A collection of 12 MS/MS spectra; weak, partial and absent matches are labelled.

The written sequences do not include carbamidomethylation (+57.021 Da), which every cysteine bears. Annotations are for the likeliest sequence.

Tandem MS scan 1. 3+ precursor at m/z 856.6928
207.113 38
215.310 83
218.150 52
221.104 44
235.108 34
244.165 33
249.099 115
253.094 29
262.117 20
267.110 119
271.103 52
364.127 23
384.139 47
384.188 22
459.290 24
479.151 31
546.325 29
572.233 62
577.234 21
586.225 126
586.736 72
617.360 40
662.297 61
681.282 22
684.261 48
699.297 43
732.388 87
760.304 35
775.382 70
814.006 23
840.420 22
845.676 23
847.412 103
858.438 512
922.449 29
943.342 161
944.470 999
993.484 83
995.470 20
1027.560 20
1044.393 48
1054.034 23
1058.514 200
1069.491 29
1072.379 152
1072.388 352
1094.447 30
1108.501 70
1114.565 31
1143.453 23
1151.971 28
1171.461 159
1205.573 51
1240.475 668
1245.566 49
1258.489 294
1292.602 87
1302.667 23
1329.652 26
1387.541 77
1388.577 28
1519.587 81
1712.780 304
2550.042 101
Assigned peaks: y2 +AK at 218.150 | y6 at 662.297 | y7 +L at 775.382 | y8 +F at 922.449 | y9 +A at 993.484 | y10 +D at 1108.501 | y11 +H at 1245.566 | b2 +EH at 267.110 | b2-18 at 249.099 | b3-18 at 364.127 | b4-18 at 479.151
Top candidate: EHDDGTNFEYDHDAFLGEEEAK - good
PTMs: none
Theoretical neutral mass: 2567.0361 Da
Neutral mass: 2567.057 Da
Order not shown by the fragments: E1-H2, D3-D11, G17-E20, A21-K22

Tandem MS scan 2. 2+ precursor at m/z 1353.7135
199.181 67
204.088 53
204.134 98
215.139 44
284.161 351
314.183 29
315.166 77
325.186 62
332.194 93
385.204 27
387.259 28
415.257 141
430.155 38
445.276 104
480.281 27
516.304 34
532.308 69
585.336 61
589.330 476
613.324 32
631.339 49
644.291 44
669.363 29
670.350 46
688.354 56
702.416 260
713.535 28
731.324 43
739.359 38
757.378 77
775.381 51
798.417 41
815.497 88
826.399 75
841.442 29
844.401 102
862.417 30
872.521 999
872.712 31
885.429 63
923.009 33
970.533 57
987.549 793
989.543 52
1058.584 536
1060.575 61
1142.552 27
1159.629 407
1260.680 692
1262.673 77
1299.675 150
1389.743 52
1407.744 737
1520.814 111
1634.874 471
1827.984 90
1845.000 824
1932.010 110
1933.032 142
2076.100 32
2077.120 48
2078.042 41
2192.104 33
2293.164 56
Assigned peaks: y2 +GK at 204.134 | y3 +Q at 332.194 | y4 +L at 445.276 | y5 +S at 532.308 | y6 +G at 589.330 | y7 +L at 702.416 | y8 +L at 815.497 | y9 +G at 872.521 | y10 +N(+0.98) at 987.549 | y11 +A at 1058.584 | y12 +T at 1159.629 | y13 +T at 1260.680 | y14 +F at 1407.744 | y15 +L at 1520.814 | y16 +N at 1634.874 | y18 +PI at 1845.000 | y18(2+) at 923.009 | y21 +GSS at 2076.100 | b4 at 415.257 | b5 +T at 516.304 | b6 +D at 631.339 | b7 +G at 688.354 | b8 +S at 775.381 | b9 +S at 862.417 | b13 at 1299.675 | y3-18 at 314.183 | y3-17 at 315.166 | y10-17 at 970.533 | y14-18 at 1389.743 | y18-17 at 1827.984 | b3-18 at 284.161 | b6-18 at 613.324 | b7-18 at 670.350 | b8-18 at 757.378 | b9-18 at 844.401 | a4 at 387.259 | TL internal at 215.139 | PIN internal at 325.186 | PINLF internal at 585.336 | y21 M+1 at 2077.120
Top candidate: STLITDGSSPINLFTTAN(+0.98)GLLGSLQGK - firm
PTMs: deamidation on N18
Theoretical neutral mass: 2705.4123 Da
Neutral mass: 2705.412 Da
Order not shown by the fragments: S1-I4, P10-I11, G26-K27

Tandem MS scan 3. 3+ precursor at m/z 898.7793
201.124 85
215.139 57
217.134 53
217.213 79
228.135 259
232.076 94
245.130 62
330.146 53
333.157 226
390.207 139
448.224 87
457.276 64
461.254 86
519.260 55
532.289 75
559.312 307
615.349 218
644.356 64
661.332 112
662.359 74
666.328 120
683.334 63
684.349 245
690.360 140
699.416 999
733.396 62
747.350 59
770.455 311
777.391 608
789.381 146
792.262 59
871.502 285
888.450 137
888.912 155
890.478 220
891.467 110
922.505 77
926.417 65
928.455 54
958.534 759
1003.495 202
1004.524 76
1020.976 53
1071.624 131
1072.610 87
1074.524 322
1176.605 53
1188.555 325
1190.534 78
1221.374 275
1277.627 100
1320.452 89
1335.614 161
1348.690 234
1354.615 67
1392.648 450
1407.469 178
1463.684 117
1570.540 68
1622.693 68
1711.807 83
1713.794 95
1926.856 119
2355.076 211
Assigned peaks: y3 +TNR at 390.207 | y6 +PLV at 699.416 | y7 +A at 770.455 | y8 +T at 871.502 | y9 +S at 958.534 | y10 +I at 1071.624 | b4 at 457.276 | b6 +SA at 615.349 | b9 +PDT at 928.455 | b14(2+) at 747.350 | b15 +E at 1622.693
Top candidate: KNTISAPDTFSSDEEISTAPLVTNR picked at isotope +1 - good
PTMs: none
Theoretical neutral mass: 2692.3192 Da
Neutral mass: 2693.316 Da (M+1 peak)
Order not shown by the fragments: K1-I4, S5-A6, P7-T9, F10-E14, P20-V22, T23-R25

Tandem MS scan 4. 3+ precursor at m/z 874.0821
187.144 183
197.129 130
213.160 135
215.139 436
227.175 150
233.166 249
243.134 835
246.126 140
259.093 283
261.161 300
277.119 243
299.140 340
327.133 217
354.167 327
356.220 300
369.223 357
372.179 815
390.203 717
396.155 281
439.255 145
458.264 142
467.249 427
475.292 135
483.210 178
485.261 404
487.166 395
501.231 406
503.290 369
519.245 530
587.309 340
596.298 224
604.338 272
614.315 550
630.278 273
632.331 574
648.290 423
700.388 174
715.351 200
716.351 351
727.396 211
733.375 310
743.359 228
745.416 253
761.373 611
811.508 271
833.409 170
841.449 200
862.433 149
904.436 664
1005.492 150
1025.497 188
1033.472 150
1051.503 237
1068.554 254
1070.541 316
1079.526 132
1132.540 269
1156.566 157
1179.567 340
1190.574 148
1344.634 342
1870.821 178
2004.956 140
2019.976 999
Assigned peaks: y10 at 1156.566 | y12 +GM at 1344.634 | y19 at 2019.976 | b2 +YY at 327.133 | b3 +C at 487.166 | a2 at 299.140
Top candidate: YYCLPTGLGSYGMASEEELHLTK picked at isotope +1 - tentative
Neutral mass: 2619.224 Da (M+1 peak)

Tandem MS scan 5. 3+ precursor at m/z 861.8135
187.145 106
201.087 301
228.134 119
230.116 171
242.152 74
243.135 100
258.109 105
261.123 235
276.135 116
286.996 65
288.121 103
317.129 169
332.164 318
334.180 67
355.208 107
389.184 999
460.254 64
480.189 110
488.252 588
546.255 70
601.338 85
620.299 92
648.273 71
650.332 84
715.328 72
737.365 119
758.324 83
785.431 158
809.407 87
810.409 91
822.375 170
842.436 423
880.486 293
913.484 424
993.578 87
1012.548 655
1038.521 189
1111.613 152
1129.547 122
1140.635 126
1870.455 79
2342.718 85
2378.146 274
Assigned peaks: y6 at 785.431 | y7 +G at 842.436 | y8 +A at 913.484 | y9 +V at 1012.548 | y10 +V at 1111.613 | b8 at 880.486 | b9 +L at 993.578 | b10 +F at 1140.635 | y5-17(2+) at 334.180 | VAG internal at 228.134
Top candidate: KFTAFTAILFTTQVVAGTNYFIK picked at isotope +2 - good
PTMs: none
Theoretical neutral mass: 2580.3992 Da
Neutral mass: 2582.419 Da (M+2 peak)
Order not shown by the fragments: K1-I8, T11-Q13, T18-K23

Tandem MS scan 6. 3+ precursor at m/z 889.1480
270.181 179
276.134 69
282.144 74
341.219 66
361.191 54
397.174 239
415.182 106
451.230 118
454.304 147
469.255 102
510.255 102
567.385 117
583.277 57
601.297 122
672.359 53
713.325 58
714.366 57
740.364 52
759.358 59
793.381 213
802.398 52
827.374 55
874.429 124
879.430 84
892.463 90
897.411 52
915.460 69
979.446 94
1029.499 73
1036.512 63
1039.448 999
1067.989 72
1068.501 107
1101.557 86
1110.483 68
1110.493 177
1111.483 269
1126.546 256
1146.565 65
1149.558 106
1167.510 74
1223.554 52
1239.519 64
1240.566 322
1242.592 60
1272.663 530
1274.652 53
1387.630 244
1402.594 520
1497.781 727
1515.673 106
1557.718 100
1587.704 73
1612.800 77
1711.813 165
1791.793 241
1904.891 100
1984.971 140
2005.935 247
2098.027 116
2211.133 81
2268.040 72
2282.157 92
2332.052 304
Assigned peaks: y12 at 1272.663 | y13(2+) +A at 672.359 | y15 +PG at 1497.781 | y16 +D at 1612.800 | y20 at 1984.971 | y21 +L at 2098.027 | y22 +I at 2211.133 | y23 +A at 2282.157 | b3 +GVL at 270.181 | b5 +IA at 454.304 | b6 +I at 567.385 | y10-17 at 1101.557
Top candidate: GVLIAILDTGVDPGAPGMQITTDGKPK picked at isotope +1 - good
PTMs: none
Theoretical neutral mass: 2663.4204 Da
Neutral mass: 2664.422 Da (M+1 peak)
Order not shown by the fragments: G1-L3, D8-V11, P13-G14, P16-K27

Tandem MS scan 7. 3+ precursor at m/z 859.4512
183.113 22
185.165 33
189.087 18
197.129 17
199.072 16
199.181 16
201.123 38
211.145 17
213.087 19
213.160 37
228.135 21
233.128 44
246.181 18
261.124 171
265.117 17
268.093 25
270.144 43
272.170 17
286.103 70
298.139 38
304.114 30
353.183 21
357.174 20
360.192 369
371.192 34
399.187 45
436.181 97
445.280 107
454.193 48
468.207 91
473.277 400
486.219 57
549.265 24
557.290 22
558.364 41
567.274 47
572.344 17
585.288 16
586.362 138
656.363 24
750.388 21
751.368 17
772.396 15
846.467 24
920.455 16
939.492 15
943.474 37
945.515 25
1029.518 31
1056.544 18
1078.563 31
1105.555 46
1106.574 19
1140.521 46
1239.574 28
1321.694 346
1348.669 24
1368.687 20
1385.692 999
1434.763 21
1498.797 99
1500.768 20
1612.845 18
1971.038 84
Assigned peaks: y2 +VK at 246.181 | y6 at 772.396 | y8 +GN at 943.474 | y9 +L at 1056.544 | y12 +PMT at 1385.692 | y13 +I at 1498.797 | y17 at 1971.038 | b3 +ESS at 304.114 | y12-64 at 1321.694 | y12-17 at 1368.687 | b2-18 at 199.072 | b3-18 at 286.103 | b4-18 at 399.187 | b5-18 at 486.219 | b6-18 at 585.288 | b15-18 at 1612.845 | a2 at 189.087 | VPY internal at 360.192 | PYVI internal at 473.277 | PYVII internal at 586.362
Top candidate: ESSLSVPYVIIPMTLGNHM(+15.99)IEVK picked at isotope +3 - good
PTMs: oxidation on M19
Theoretical neutral mass: 2572.3281 Da
Neutral mass: 2575.332 Da (M+3 peak)
Order not shown by the fragments: E1-S3, L4-V6, P7-I10, P12-T14, G16-N17, H18-E21, V22-K23

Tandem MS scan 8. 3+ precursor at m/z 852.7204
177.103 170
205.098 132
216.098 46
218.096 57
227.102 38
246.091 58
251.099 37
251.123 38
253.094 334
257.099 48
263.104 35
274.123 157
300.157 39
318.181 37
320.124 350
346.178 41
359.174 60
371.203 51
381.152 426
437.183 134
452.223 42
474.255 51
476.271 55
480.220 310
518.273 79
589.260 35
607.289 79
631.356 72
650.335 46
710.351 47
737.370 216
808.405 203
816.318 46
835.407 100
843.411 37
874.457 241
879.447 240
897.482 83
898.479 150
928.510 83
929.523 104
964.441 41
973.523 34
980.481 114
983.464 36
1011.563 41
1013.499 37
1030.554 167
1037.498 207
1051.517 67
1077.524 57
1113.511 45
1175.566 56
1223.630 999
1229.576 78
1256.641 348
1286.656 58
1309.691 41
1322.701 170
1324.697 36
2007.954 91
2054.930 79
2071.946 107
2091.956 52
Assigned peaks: y3 +HSK at 371.203 | y4 +F at 518.273 | y5 +L at 631.356 | y7 +GW at 874.457 | y8 +V at 973.523 | y9 +G at 1030.554 | y11 +PE at 1256.641 | y18 at 2071.946 | b2 +GF at 205.098 | b3 +D at 320.124 | y4-17(2+) at 251.123 | y18-64 at 2007.954 | y18-17 at 2054.930 | a2 at 177.103
Top candidate: GFDYPVM(+15.99)EDNNPEGVGWLFHSK picked at isotope +2 - fair or GFDYP(+15.99)VMEDNNPEGVGWLFHSK picked at isotope +2 - speculative
The site of the modification is ambiguous.
Neutral mass: 2555.139 Da (M+2 peak)

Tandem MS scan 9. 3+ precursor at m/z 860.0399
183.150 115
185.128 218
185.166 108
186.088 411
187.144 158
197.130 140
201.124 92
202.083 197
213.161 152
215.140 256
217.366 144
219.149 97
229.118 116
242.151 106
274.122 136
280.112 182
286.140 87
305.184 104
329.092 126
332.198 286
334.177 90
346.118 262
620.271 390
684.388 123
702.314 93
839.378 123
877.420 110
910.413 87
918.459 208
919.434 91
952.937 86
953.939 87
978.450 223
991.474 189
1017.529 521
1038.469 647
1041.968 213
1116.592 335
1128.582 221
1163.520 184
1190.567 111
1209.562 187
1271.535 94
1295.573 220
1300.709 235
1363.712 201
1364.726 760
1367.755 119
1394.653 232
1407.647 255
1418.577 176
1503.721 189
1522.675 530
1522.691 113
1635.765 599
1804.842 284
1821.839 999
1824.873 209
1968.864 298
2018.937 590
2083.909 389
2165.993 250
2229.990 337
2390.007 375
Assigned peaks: y5 at 620.271 | y8 +PFN at 978.450 | y11 +LCR at 1407.647 | y12 +D at 1522.675 | y13 +I at 1635.765 | y14 +W at 1821.839 | y15 +M(+15.99) at 1968.864 | y16(2+) +N at 1041.968 | y17 +F at 2229.990 | y18 +C at 2390.007 | b2 +GQ at 186.088 | b3 +C at 346.118 | y17-64 at 2165.993 | b3-17 at 329.092
Top candidate: GQCFNM(+15.99)WIDLCRPFNPTCDK picked at isotope +3 - good
PTMs: oxidation on M6
Theoretical neutral mass: 2574.0912 Da
Neutral mass: 2577.098 Da (M+3 peak)
Order not shown by the fragments: G1-Q2, L10-R12, P13-N15, P16-K20

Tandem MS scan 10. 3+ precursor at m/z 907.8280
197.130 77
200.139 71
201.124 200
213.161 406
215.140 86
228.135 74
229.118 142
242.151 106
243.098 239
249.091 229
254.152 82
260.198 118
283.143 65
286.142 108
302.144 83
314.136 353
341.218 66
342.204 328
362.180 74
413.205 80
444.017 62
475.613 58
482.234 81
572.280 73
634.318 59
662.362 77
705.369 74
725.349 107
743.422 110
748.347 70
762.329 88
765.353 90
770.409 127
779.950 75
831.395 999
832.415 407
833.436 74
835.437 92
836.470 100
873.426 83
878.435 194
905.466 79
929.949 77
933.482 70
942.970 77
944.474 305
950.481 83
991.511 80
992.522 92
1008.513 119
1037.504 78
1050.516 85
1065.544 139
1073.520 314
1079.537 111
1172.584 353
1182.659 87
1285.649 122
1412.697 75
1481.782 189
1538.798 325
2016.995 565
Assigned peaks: y7 at 831.395 | y8 +I at 944.474 | y9 +E at 1073.520 | y10 +V at 1172.584 | y11 +I at 1285.649 | y13 +PV at 1481.782 | y14 +G at 1538.798 | b2 +LV at 213.161 | b3 +E at 342.204 | b12 at 1182.659 | b10-17 at 905.466 | VGP internal at 254.152 | EVG internal at 286.142 | PAGAQF internal at 572.280
Top candidate: LVEVGPAGAQFLGPVIVEIPHFGSMR picked at isotope +1 - good
PTMs: none
Theoretical neutral mass: 2719.4520 Da
Neutral mass: 2720.462 Da (M+1 peak)
Order not shown by the fragments: L1-V2, V4-L12, P14-V15, P20-R26

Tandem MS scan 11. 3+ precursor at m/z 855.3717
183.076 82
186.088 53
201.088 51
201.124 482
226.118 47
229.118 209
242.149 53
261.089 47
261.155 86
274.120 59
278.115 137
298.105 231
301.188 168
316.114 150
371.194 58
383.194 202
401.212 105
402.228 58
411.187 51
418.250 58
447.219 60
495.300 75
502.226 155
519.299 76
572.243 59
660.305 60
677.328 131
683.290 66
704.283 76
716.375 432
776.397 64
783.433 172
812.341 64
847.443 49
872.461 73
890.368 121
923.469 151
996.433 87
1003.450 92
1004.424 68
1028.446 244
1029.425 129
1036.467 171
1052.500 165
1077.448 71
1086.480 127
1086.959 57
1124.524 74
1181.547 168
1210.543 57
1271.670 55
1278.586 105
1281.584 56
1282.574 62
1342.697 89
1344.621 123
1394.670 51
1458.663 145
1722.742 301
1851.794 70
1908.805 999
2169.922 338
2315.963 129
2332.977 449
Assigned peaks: y4 at 519.299 | y11(2+) at 683.290 | y13(2+) +EE at 812.341 | y14 +V at 1722.742 | y15 +E at 1851.794 | y16 +G at 1908.805 | y17(2+) +F at 1028.446 | y18 +N at 2169.922 | y19 +Y at 2332.977 | b2 +DI at 229.118 | y19-17 at 2315.963 | a2 at 201.124
Top candidate: DIYNFGEVEENEEEETDSTRR picked at isotope +3 - good
PTMs: none
Theoretical neutral mass: 2560.0837 Da
Neutral mass: 2563.093 Da (M+3 peak)
Order not shown by the fragments: D1-I2, N11-D17, S18-R21

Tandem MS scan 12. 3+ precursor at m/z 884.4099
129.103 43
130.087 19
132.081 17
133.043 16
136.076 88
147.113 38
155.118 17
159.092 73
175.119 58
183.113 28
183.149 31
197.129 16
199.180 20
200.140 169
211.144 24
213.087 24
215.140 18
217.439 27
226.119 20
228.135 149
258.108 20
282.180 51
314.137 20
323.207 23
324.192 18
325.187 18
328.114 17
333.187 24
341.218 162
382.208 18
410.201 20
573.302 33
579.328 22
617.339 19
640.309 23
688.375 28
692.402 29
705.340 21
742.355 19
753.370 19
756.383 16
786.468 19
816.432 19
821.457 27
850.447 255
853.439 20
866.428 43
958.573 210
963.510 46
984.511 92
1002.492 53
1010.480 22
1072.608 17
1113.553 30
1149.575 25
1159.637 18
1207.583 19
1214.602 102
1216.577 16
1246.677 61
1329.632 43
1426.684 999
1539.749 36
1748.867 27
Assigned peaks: y1 +K at 147.113 | y5 at 640.309 | y7 +PI at 850.447 | y1-18 at 129.103 | y1-17 at 130.087 | y10-17 at 1207.583 | b8-18 at 742.355 | C(cam) immonium at 133.043 | Y immonium at 136.076
Top candidate: GSTCIAGIYDEAGECTLPIYQAMK picked at isotope +3 - tentative
Neutral mass: 2650.208 Da (M+3 peak)

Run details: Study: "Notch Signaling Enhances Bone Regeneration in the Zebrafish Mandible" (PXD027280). Biological source: Danio rerio. Homogenized mandible tissue protein (200 µg) digested by FASP with LysC and trypsin, C18 desalted; nanoUPLC 180 min reversed-phase gradient on Q Exactive HF, positive ESI, Top15 data-dependent HCD. Digestion enzyme: trypsin. Mass spectrometer used: Q Exactive HF. The peak lists were processed by MaxQuant, which moves fragments of known charge to their 1+ m/z.